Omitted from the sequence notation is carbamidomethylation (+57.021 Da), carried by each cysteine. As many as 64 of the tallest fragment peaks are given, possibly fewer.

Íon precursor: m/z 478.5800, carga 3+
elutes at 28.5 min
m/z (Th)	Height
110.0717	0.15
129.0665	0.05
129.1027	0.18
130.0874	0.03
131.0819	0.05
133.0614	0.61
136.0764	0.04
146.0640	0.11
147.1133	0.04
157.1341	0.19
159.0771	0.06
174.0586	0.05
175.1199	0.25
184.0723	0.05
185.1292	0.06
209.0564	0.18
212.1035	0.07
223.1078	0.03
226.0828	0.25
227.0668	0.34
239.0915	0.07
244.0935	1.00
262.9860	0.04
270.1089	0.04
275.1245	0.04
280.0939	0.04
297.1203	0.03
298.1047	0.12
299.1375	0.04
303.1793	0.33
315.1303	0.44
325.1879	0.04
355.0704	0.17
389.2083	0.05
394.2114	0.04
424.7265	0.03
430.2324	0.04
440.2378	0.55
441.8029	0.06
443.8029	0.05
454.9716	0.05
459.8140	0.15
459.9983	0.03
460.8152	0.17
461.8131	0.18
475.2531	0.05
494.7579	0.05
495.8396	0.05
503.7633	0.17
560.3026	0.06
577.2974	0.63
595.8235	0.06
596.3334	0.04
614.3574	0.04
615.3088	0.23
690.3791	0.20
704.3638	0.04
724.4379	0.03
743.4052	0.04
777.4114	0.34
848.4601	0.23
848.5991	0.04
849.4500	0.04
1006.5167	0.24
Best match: DQALGTASLHHQR (confidence 0.99)
Monoisotopic mass: 1432.7171 Da; Intensity explained: 65%; Backbone bonds with an ion: 11 of 12; Protein match: Potassium voltage-gated channel subfamily A member 5 (KCNA5, P22460); Residues: 109-121; Measured neutral mass: 1432.718 Da
Fragment ions:
immonium H 110.0717
GT-CO internal 131.0819
AL-CO internal 157.1341
GT internal 159.0771
y1 175.1199
AL internal 185.1292
b2-H2O 226.0828
b2-NH3 227.0668
b2 244.0935
HH internal 275.1245
b3-H2O 297.1203
b3-NH3 298.1047
y2 303.1793
b3 315.1303
y6++ 389.2083
y7++ 424.7265
y3 440.2378
y8++ 475.2531
y9-H2O++ 494.7579
y9++ 503.7633
y10++ 560.3026
y4 577.2974
y11++ 595.8235
y5 690.3791
y6 777.4114
y7 848.4601
y9 1006.5167

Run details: The analysed material came from Homo sapiens. Fragmentation by HCD.